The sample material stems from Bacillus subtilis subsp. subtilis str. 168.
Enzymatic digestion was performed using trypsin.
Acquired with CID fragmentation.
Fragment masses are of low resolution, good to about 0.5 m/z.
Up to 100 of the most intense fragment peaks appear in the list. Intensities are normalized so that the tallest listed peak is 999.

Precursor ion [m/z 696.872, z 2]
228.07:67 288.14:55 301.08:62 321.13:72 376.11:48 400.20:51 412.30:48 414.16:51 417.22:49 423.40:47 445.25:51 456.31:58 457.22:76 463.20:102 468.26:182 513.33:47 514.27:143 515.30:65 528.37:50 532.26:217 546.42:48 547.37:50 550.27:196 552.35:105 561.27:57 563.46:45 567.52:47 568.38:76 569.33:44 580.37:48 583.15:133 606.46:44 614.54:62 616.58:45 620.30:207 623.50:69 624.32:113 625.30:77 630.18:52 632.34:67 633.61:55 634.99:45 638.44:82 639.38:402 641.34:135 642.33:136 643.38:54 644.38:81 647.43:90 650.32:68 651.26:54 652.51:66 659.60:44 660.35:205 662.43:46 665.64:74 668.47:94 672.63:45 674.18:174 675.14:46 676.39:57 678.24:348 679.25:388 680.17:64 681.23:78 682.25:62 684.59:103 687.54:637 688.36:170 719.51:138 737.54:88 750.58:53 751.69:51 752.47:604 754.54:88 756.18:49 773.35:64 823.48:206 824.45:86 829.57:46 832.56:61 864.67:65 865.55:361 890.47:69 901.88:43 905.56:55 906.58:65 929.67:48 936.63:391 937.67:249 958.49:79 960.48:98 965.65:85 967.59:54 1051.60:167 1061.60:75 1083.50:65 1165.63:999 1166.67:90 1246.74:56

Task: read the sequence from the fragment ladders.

With a charge of 2+, the precursor at m/z 696.872 amounts to 1391.729 Da as a neutral molecule.

Take water plus a proton (19.018) as the start and read the y series from the C-terminus:
y? 423.40: +404.38 = a gap, not read here
y? 552.35: +128.95 = E
y? 639.38: +87.03 = S
y? 752.47: +113.09 = L/I
y? 865.55: +113.08 = L/I
y? 936.63: +71.08 = A
y? 1051.60: +114.97 = D
y? 1165.63: +114.03 = N
Subtracting the last y ion from MH+: 227.11 = a gap, perhaps A + R, or K/Q + V, or L/I + N

With a proton (1.007) as the starting point, the b ladder from the N-terminus reads:
b? 457.22: +456.21 = a gap, not read here
b? 528.37: +71.15 = A
b? 641.34: +112.97 = L/I
b? 754.54: +113.20 = L/I
b? 1246.74: +492.20 = a gap, not read here
Remainder from the last b ion to MH+ minus water: 127.99 = K/Q

Joining the ladders at b 1246.74 and y 423.40: 276.40 = a gap, perhaps E + F, or E + M(+15.99), or L/I + Y

These steps get as far as <gap 227.11>NDALLSE<gap 276.40>(K/Q), leaving the gaps open. Each L may be isoleucine.

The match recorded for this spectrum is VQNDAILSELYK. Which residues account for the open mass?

The gap of 227.11 is VQ, calculated 227.127.
The gap of 276.40 is LY, calculated 276.147.
Calculated mass 1391.730 Da; observed 1391.729 Da.

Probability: 99%
Peak labels:
- 423.40: y3
- 552.35: y4
- 639.38: y5
- 752.47: y6
- 865.55: y7
- 936.63: y8
- 1051.60: y9
- 1165.63: y10
- 647.43: y11²⁺
- 457.22: b4
- 528.37: b5
- 641.34: b6
- 754.54: b7
- 1246.74: b11
- 638.44: y11-H2O²⁺
- 624.32: b6-NH3
- 823.48: b8-H2O
- 687.54: prec-H2O²⁺
- 937.67: y8+i
- 1166.67: y10+i